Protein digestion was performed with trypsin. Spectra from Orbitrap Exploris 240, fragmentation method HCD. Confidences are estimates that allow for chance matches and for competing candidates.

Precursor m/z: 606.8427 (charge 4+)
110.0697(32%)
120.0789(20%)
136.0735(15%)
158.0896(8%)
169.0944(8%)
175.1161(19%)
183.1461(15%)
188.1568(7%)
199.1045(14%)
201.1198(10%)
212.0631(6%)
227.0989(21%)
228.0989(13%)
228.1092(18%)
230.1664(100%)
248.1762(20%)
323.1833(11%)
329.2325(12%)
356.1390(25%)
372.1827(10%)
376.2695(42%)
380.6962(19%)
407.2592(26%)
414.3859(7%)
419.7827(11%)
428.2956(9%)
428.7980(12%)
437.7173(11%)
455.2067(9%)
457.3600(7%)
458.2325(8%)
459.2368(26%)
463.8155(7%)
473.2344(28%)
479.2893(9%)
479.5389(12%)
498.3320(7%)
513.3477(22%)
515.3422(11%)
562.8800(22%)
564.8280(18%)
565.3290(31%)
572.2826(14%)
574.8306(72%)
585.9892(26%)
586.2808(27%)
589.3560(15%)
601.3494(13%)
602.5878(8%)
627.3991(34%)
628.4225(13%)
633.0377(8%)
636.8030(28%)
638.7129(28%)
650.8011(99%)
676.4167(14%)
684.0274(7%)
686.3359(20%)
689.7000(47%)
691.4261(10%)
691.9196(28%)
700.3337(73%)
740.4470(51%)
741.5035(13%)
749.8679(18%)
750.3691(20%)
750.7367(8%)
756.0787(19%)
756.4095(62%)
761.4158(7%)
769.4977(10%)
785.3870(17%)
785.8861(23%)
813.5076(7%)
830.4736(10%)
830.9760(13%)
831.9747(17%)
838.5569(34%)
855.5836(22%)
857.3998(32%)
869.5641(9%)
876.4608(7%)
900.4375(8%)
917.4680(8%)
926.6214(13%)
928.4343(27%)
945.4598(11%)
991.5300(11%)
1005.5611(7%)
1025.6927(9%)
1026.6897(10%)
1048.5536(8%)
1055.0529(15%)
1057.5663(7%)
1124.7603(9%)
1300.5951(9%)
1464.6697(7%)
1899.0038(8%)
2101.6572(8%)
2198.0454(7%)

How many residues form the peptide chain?
It has 18 residues.

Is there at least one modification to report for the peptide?
Yes, the peptide carries a TMT 6/10/11-plex tag on the N-terminus, carbamidomethylation on C2 and a TMT 6/10/11-plex tag on K18.

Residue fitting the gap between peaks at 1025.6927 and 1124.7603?
The step is 99.0676; valine (V) has residue mass 99.0684 and matches it.

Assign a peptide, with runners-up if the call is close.
[TMT6plex]-VC[Carbamidomethyl]RDGGAPEEVVAPLLRK[TMT6plex] (prob. 0.99)

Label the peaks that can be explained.
y1 = 376.2695, y5 = 855.5836, y5²⁺ = 428.2956, y6 = 926.6214, y6²⁺ = 463.8155, y7 = 1025.6927, y7²⁺ = 513.3477, y8 = 1124.7603, y8²⁺ = 562.8800, y9²⁺ = 627.3991, y10²⁺ = 691.9196, y11²⁺ = 740.4470, y17²⁺ = 1048.5536, b1 = 329.2325, b3²⁺ = 323.1833, b4²⁺ = 380.6962, b6²⁺ = 437.7173, b7 = 945.4598, b7²⁺ = 473.2344, b9²⁺ = 586.2808, b10 = 1300.5951, b10²⁺ = 650.8011, b11²⁺ = 700.3337, b12²⁺ = 749.8679, b13²⁺ = 785.3870, y2-NH3 = 515.3422, y3-NH3 = 628.4225, y4-NH3 = 741.5035, y5-NH3 = 838.5569, y5-NH3²⁺ = 419.7827, b4-NH3²⁺ = 372.1827, b6-NH3 = 857.3998, b7-NH3 = 928.4343, a7 = 917.4680, p-NH3⁴⁺ = 602.5878, int(PEE) = 356.1390, int(PEEV) = 455.2067, tag ion = 230.1664, b12²⁺ iso1 = 750.3691, b13²⁺ iso1 = 785.8861, y7 iso1 = 1026.6897

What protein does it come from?
Tubulin polyglutamylase complex subunit 1 (Tpgs1, Q99MS8), residues 162 to 179.

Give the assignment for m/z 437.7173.
mz=437.7173; ion=b6²⁺; description=the first 6 residues (VCRDGG), charge 2+

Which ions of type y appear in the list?
y1, y5, y6, y7, y8, y9, y10, y11 and y17.

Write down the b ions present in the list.
b1, b3, b4, b6, b7, b9, b10, b11, b12 and b13.